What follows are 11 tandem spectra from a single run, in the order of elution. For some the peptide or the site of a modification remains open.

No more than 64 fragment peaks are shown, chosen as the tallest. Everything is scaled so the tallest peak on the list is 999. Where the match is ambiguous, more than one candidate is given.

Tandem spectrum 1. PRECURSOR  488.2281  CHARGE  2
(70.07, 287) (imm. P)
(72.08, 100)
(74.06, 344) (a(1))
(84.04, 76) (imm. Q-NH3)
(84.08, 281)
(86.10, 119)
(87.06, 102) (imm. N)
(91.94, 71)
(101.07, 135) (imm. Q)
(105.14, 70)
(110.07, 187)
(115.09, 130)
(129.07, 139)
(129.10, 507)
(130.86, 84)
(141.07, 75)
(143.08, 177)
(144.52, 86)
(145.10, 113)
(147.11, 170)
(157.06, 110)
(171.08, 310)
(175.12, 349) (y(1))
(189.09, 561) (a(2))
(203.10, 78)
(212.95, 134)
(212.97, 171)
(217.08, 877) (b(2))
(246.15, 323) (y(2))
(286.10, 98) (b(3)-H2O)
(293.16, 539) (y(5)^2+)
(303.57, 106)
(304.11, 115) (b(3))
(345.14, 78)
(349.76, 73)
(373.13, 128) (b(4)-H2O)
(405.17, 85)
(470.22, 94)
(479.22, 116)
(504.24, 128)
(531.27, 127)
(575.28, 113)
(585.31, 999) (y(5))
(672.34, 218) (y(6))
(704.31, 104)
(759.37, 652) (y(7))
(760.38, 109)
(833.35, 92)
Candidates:
* TDSSPNQAR	high, 99%
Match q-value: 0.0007 | Species: Bos taurus | Precursor neutral mass: 974.442 Da

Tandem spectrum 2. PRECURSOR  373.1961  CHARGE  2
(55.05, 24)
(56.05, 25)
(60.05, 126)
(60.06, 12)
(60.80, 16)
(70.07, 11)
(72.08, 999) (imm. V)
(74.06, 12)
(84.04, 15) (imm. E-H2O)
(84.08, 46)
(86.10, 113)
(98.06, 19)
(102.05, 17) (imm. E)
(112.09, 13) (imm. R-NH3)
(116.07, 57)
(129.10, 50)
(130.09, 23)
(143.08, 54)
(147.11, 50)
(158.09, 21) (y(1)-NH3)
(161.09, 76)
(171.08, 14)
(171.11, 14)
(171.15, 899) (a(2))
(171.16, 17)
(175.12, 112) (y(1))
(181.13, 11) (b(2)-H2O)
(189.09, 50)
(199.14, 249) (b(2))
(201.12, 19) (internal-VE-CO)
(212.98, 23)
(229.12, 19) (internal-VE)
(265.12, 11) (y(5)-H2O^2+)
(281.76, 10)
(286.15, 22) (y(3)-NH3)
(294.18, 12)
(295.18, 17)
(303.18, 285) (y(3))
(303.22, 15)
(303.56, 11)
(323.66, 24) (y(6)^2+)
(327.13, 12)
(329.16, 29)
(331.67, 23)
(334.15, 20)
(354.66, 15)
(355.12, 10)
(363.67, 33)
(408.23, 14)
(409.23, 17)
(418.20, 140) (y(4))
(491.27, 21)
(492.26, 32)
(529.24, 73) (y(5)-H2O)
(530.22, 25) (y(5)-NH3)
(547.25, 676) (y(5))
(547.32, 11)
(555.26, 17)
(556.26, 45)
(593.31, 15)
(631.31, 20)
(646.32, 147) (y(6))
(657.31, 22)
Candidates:
* VVEDGAR	high, 99%
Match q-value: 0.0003 | Species: Bos taurus | Precursor neutral mass: 744.378 Da

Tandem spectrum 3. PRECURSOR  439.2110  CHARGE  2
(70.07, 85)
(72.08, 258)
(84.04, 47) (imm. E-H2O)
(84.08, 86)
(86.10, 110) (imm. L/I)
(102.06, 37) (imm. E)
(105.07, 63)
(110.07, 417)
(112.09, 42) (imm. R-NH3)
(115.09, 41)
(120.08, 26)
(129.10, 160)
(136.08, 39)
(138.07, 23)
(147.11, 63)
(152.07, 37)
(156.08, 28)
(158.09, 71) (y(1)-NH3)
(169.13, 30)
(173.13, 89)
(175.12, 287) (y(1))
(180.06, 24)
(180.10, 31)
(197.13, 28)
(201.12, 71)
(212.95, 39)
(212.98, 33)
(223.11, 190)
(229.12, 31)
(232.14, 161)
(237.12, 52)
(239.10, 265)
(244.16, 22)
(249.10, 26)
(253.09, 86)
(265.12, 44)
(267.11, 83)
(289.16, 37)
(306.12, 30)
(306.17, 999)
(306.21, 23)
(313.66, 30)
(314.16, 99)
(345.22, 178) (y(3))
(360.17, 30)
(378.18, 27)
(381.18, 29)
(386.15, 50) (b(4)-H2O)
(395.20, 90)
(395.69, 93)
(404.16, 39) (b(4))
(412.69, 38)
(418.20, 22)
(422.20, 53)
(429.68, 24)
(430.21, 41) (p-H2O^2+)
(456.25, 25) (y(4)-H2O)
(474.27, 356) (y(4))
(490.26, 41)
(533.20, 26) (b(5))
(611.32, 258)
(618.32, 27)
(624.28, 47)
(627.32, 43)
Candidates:
* NMASEGLR	medium, 75%
Precursor neutral mass: 876.407 Da

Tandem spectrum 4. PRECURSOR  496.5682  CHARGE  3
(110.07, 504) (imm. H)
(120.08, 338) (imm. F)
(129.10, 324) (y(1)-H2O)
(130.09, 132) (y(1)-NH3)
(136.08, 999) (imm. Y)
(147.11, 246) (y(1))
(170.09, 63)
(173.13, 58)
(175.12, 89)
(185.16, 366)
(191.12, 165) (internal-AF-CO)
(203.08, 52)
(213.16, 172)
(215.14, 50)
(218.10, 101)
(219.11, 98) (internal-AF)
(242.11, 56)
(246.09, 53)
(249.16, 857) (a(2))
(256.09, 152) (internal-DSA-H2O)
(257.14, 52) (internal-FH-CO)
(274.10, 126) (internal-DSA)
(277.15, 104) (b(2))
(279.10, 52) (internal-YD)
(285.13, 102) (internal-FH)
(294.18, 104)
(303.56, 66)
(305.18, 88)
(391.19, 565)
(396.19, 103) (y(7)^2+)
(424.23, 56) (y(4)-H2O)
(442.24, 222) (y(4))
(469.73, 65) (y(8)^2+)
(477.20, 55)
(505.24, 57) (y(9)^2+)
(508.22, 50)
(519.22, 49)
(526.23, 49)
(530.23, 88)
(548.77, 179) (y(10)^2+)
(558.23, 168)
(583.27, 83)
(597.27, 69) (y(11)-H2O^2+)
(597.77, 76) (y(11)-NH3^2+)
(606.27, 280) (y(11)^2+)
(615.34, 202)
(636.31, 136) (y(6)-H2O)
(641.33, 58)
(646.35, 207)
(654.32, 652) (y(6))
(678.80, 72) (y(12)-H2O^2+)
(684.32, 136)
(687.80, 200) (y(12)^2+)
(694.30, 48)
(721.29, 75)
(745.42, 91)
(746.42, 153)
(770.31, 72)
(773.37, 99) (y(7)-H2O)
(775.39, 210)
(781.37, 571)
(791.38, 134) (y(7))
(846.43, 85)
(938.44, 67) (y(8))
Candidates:
* LYDSAFHPDTGHK	high, 99%
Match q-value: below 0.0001 | Species: Bos taurus | Precursor neutral mass: 1486.683 Da
Looks chimeric with: VLPTYDASK (2+, m/z 497.27): b(2) 213.16, y(3) 305.18, y(5) 583.27, y(6) 684.32, y(7) 781.37

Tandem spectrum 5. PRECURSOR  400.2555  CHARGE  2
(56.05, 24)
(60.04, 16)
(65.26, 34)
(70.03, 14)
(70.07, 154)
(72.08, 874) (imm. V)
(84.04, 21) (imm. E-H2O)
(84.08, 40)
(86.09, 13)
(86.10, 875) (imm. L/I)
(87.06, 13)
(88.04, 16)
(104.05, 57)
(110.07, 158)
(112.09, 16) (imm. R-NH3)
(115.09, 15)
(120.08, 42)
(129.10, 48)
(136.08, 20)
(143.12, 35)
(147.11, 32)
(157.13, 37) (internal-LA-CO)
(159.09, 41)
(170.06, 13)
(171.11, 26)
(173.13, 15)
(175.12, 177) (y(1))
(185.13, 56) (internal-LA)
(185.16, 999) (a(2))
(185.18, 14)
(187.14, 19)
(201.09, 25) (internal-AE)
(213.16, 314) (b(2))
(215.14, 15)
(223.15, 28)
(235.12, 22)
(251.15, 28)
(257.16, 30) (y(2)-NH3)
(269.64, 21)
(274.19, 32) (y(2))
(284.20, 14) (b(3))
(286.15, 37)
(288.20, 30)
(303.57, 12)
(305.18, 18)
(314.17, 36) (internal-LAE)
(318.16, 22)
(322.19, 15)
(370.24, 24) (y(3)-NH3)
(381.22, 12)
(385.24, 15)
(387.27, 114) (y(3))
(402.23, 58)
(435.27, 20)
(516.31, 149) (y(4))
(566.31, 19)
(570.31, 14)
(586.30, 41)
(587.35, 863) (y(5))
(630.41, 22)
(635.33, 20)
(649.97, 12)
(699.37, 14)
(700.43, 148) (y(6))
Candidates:
* VLAELVR	high, 99%
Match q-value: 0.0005 | Precursor neutral mass: 798.496 Da

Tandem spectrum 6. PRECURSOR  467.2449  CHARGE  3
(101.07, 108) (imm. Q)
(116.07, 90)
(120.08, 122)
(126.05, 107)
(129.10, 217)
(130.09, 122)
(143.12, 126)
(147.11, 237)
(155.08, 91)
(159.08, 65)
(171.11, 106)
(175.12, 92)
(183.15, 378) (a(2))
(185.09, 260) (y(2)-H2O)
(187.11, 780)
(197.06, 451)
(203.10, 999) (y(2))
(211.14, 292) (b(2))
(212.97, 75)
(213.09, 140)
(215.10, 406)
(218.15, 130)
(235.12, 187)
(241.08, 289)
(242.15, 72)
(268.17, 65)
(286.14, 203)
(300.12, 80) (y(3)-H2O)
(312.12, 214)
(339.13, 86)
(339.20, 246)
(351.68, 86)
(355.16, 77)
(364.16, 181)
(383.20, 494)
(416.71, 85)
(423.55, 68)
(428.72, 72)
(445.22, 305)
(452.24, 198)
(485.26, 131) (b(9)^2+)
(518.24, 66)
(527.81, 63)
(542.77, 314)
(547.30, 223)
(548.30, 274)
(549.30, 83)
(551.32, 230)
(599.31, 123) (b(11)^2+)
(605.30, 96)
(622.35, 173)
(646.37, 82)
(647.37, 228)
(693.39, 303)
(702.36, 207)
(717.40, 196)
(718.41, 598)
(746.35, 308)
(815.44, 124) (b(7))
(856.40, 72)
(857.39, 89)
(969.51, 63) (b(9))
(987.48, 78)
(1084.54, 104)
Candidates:
* IPLQPHEPGLDPS	fairly high, 90%
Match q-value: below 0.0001 | Species: Bos taurus | Precursor neutral mass: 1398.713 Da

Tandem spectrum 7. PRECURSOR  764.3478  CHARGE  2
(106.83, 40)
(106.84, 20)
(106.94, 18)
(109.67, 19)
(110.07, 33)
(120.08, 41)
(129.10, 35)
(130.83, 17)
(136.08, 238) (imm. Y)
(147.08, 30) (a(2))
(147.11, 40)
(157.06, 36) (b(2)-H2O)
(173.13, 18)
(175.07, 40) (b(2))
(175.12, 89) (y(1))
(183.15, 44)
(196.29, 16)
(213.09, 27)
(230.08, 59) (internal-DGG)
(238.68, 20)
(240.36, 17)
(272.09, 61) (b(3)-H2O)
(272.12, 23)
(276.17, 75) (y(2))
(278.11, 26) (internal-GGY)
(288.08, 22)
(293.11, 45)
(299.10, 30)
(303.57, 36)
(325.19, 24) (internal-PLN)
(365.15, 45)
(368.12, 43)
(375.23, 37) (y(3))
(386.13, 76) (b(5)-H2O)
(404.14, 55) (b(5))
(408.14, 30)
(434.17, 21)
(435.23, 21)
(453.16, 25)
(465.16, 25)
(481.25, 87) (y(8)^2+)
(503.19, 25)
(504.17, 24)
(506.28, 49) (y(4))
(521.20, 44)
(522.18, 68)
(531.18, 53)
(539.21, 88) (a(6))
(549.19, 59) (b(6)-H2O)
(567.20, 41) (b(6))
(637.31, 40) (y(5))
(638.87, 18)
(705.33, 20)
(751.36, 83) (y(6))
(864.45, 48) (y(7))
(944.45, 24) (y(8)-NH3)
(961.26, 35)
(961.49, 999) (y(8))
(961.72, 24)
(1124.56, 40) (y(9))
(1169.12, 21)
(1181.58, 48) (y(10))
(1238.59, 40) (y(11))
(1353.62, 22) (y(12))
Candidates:
* SSDGGYPLNMMVTR	high, 99%
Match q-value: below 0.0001 | Species: Bos taurus | Precursor neutral mass: 1526.681 Da

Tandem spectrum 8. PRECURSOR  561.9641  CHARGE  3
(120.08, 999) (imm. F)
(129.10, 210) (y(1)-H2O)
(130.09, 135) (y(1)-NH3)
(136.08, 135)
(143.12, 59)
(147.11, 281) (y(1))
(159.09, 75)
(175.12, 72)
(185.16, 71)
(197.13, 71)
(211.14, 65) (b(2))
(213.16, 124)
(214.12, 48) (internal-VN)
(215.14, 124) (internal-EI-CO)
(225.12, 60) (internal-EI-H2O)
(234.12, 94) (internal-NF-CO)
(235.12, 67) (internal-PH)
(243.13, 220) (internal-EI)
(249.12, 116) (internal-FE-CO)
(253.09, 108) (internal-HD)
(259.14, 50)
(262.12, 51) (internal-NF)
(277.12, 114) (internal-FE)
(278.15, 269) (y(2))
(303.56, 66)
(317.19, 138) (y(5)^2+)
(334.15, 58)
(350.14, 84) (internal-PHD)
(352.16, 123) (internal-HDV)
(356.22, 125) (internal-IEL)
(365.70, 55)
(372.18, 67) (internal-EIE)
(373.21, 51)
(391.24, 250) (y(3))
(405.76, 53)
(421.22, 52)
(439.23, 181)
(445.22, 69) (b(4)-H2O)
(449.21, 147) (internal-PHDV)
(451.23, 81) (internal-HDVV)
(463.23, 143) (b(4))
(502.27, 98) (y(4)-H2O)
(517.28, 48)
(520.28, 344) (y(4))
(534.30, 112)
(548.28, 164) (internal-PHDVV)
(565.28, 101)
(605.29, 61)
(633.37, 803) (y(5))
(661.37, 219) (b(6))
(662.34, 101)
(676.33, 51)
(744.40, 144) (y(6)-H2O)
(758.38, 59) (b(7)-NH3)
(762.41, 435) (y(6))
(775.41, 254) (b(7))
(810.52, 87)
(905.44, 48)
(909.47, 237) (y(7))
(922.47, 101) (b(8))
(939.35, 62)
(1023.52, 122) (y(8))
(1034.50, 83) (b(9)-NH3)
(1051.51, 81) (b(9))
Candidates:
* LPHDVVNFEIELMK	high, 99%
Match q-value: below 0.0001 | Species: Bos taurus | Precursor neutral mass: 1682.870 Da

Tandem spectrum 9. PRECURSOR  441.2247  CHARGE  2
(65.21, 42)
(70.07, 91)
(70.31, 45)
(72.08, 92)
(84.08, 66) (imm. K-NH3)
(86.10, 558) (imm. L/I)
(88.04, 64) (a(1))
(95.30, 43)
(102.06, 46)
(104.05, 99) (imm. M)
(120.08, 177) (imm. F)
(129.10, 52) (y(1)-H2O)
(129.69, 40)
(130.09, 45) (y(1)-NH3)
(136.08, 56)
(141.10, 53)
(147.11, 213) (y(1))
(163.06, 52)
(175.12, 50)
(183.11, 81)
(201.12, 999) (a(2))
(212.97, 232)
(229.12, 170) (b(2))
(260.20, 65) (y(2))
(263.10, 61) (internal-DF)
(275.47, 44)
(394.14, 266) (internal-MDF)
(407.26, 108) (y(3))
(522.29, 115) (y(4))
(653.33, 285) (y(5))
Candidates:
* DLMDFIK	high, 99%
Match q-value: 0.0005 | Species: Bos taurus | Precursor neutral mass: 880.435 Da

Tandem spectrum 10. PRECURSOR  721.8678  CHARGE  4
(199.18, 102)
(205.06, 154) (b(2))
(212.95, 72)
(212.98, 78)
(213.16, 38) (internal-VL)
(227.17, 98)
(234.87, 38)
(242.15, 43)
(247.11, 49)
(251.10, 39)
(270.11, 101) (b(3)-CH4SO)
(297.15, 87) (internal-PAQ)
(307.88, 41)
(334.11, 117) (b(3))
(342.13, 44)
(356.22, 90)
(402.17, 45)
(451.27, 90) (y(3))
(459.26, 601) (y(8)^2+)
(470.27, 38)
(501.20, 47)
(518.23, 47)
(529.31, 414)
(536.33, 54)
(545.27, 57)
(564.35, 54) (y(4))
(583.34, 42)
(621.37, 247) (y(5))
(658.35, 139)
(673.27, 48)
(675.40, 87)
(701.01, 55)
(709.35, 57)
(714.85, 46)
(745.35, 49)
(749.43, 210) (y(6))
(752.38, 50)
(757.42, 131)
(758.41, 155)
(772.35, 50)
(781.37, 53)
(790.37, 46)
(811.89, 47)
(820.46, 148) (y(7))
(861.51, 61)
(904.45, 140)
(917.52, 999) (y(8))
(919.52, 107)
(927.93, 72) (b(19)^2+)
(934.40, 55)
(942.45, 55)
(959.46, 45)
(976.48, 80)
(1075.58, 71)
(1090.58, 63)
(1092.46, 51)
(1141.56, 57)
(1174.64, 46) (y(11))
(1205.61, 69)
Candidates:
* GM(ox)EPGSSPLTTHVLDTASGLPAQGLYLR	fairly high, 90%
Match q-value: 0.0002 | Species: Bos taurus | Precursor neutral mass: 2883.442 Da
Looks chimeric with: ILELNPEDFSVM(ox)VEPGVTR (3+, m/z 721.03): b(2) 227.17, b(3) 356.22, y(5) 529.31, b(5) 583.34, y(6) 658.35, y(7) 757.42, y(8) 904.45

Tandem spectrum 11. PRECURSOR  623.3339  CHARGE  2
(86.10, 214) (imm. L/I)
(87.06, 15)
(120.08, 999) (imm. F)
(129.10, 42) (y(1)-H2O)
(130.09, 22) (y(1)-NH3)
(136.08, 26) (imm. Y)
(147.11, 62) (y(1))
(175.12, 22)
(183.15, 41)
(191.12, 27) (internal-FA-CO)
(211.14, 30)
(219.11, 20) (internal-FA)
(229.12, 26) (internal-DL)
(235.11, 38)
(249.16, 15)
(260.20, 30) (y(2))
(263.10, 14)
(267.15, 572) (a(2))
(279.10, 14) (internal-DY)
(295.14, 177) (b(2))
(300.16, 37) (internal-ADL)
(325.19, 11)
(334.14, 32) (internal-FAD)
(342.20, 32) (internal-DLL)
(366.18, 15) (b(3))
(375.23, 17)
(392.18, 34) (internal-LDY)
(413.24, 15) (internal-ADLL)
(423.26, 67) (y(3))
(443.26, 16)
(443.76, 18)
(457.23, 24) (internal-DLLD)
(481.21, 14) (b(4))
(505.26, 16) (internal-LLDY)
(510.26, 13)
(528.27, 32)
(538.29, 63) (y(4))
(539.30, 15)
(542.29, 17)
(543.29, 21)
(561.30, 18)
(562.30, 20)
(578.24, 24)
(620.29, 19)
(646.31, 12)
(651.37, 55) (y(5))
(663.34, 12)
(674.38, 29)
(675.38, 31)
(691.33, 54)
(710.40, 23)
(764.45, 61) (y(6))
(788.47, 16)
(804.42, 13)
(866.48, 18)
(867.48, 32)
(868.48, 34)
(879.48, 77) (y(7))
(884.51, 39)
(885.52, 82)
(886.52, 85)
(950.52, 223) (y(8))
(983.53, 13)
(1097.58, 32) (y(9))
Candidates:
* FFADLLDYIK as its M+1 isotope	fairly high, 90%
Precursor neutral mass: 1244.653 Da (M+1 peak)

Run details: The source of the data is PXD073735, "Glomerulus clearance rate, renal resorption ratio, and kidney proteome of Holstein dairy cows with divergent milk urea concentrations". Sample organism: Bos taurus. Recorded for this sample: strain: German Holstein; material: kidney cortex and medulla; medium: total mixed ration, 15% crude protein. The proteins underwent trypsin digestion. MS/MS acquired on Q Exactive HF.